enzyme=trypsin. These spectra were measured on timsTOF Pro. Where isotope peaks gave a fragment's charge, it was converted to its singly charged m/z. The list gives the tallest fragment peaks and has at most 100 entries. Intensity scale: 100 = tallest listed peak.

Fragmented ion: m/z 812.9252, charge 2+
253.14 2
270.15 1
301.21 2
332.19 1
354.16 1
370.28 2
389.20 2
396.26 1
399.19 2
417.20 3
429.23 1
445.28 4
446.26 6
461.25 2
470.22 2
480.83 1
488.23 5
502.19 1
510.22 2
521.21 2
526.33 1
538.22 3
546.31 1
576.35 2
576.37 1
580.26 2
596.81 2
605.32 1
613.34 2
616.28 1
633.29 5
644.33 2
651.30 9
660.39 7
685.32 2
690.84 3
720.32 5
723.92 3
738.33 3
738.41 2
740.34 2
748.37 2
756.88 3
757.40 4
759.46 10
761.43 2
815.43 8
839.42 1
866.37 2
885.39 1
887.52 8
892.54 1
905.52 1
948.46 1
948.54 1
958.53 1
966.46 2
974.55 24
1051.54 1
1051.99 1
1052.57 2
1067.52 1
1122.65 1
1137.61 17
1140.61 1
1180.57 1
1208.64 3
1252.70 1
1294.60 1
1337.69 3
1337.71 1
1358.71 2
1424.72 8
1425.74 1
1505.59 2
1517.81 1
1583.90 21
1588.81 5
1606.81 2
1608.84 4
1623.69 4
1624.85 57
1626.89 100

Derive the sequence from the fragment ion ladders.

At charge 2+, a precursor m/z of 812.9252 gives a neutral mass of 1623.836 Da.

y-ion series, C-terminus onward, starting at 19.018 (water plus a proton):
y(n) 446.26: +427.24 = a gap, not read here
y(n) 660.39: +214.13 = possibly L/I + T (order not shown)
y(n) 759.46: +99.07 = V
y(n) 887.52: +128.06 = Q
y(n) 974.55: +87.03 = S
y(n) 1137.61: +163.06 = Y
y(n) 1208.64: +71.03 = A
y(n) 1337.69: +129.05 = E
y(n) 1424.72: +87.03 = S
What remains between the final y ion and the whole peptide (MH+)? 200.12 = possibly L/I + S, or T + V (order not shown)

With a proton (1.007) as the starting point, the b ladder from the N-terminus reads:
b(n) 417.20: +416.19 = a gap, not read here
b(n) 488.23: +71.03 = A
b(n) 651.30: +163.07 = Y
b(n) 738.33: +87.03 = S
b(n) 1294.60: +556.27 = a gap, not read here
(MH+ - H2O) less the final b ion: 312.23 = a gap, not read here

From b 1294.60, y 446.26 and the neutral mass: 115.01 = D

So far the sequence reads (200.12 Da)SEAYSQV(214.13 Da)D(312.23 Da), with masses in place of the unread parts.

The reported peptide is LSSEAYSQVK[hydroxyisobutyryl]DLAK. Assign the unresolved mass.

LS weighs 200.116, for the gap of 200.12.
K[hydroxyisobutyryl] weighs 214.132, for the gap of 214.13.
LAK weighs 312.216, for the gap of 312.23.
Whole peptide: calculated 1623.836 Da, measured 1623.836.

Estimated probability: 90%
Identified fragments: parent = 1624.85 | y8 = 974.55 | y9 = 1137.61 | y6 = 759.46 | b6 = 651.30 | y12 = 1424.72 | y7 = 887.52 | y5 = 660.39 | y4 = 446.26 | b6-H2O = 633.29 | b5 = 488.23 | b7-H2O = 720.32 | y11 = 1337.69 | y10 = 1208.64 | b4 = 417.20 | b7 = 738.33 | b5-H2O = 470.22 | a4 = 389.20 | b4-H2O = 399.19 | b11 = 1294.60 | y4-NH3 = 429.23 | b3-H2O = 270.15